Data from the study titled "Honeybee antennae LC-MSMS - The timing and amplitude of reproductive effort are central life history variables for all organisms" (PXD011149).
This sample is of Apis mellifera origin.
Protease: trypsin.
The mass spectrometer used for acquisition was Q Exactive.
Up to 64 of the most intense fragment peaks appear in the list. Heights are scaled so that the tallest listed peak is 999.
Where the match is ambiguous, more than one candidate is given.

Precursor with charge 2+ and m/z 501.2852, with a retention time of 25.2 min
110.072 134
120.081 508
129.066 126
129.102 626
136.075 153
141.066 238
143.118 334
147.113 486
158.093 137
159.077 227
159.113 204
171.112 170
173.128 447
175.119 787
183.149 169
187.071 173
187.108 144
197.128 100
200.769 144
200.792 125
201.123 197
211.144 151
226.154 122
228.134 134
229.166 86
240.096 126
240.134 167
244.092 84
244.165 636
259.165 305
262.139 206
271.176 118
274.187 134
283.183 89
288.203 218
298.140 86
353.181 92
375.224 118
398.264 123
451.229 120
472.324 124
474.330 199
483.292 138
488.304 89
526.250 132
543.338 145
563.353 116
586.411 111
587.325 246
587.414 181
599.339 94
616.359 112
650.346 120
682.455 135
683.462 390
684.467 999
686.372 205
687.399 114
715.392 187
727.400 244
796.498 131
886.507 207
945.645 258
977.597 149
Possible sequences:
  GTVQQLLDK (confidence 0.90)
Calculated monoisotopic mass: 1000.5553 Da
Mass error: +0.5 ppm
Protein: ATP-binding cassette sub-family E member 1 (551235, A0A7M7GYE0)
Residues: 190-198
Protein's organism: Apis mellifera
Fragment annotation:
110.072 134 unassigned
120.081 508 unassigned
129.066 126 unassigned
129.102 626 y1-H2O+
136.075 153 unassigned
141.066 238 b2-H2O+
143.118 334 unassigned
147.113 486 y1+
158.093 137 unassigned
159.077 227 b2+
159.113 204 unassigned
171.112 170 unassigned
173.128 447 unassigned
175.119 787 unassigned
183.149 169 unassigned
187.071 173 unassigned
187.108 144 unassigned
197.128 100 unassigned
200.769 144 unassigned
200.792 125 unassigned
201.123 197 unassigned
211.144 151 unassigned
226.154 122 unassigned
228.134 134 unassigned
229.166 86 unassigned
240.096 126 unassigned
240.134 167 b3-H2O+
244.092 84 unassigned
244.165 636 unassigned
259.165 305 unassigned
262.139 206 y2+
271.176 118 unassigned
274.187 134 unassigned
283.183 89 unassigned
288.203 218 unassigned
298.140 86 unassigned
353.181 92 unassigned
375.224 118 y3+
398.264 123 unassigned
451.229 120 unassigned
472.324 124 unassigned
474.330 199 unassigned
483.292 138 unassigned
488.304 89 y4+
526.250 132 unassigned
543.338 145 unassigned
563.353 116 unassigned
586.411 111 unassigned
587.325 246 unassigned
587.414 181 unassigned
599.339 94 y5-NH3+
616.359 112 y5+
650.346 120 unassigned
682.455 135 unassigned
683.462 390 unassigned
684.467 999 unassigned
686.372 205 unassigned
687.399 114 unassigned
715.392 187 unassigned
727.400 244 y6-NH3+
796.498 131 unassigned
886.507 207 unassigned
945.645 258 unassigned
977.597 149 unassigned